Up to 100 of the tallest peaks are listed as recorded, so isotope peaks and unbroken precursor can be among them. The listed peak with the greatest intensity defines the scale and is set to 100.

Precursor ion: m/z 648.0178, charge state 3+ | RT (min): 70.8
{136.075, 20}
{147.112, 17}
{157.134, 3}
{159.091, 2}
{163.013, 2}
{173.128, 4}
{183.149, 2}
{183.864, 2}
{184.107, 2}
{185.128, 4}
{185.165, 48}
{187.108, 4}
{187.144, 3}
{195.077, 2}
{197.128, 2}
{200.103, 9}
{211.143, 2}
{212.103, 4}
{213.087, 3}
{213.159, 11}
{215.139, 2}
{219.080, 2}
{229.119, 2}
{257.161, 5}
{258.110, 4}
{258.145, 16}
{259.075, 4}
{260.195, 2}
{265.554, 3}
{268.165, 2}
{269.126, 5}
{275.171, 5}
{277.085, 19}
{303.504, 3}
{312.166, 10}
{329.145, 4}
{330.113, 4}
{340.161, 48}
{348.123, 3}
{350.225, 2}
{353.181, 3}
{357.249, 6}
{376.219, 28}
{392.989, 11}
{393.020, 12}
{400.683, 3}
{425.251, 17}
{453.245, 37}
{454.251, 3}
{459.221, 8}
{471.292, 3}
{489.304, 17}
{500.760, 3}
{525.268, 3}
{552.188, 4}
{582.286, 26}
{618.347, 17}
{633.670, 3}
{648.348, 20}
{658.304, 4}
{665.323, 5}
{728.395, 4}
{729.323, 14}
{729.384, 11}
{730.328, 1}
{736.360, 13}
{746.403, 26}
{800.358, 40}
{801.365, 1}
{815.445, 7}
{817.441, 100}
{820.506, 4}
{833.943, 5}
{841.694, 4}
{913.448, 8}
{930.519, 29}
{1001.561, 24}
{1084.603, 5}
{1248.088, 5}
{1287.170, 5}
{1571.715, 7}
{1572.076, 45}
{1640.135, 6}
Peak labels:
147.112: y1
275.171: y2
376.219: y3
489.304: y4
618.347: y5
746.403: y6
817.441: y7
930.519: y8
1001.561: y9
213.159: b2
257.161: y2-18
258.145: y2-17
471.292: y4-18
728.395: y6-18
729.384: y6-17
1084.603: y10-64
185.165: a2
157.134: AI-28 internal
185.128: AI internal
187.144: LT-28 internal
197.128: VP internal
200.103: AQ internal
212.103: PGG internal
215.139: LT internal
219.080: M(ox)A internal
258.110: QE internal
259.075: EM(ox)-18 internal
269.126: PGGG internal
277.085: EM(ox) internal
329.145: AQE internal
330.113: EM(ox)A-18 internal
340.161: PGGGA internal
348.123: EM(ox)A internal
453.245: PGGGAI internal
454.251: PGGGAI internal isotope
Hits:
1. LVPGGGAIEM(ox)ALAQELTQK | firm, 99%
From protein: T-complex protein 1 subunit gamma (A0A3Q0KEY1)
Organism: Schistosoma mansoni
Measured neutral mass: 1941.032 Da
Residues whose order the peaks leave open: L1-V2, P3-M10

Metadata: The sample is from Schistosoma mansoni. The sample: material: esophageal fragment; time: adult, 45 days after mouse infection. Protease: trypsin.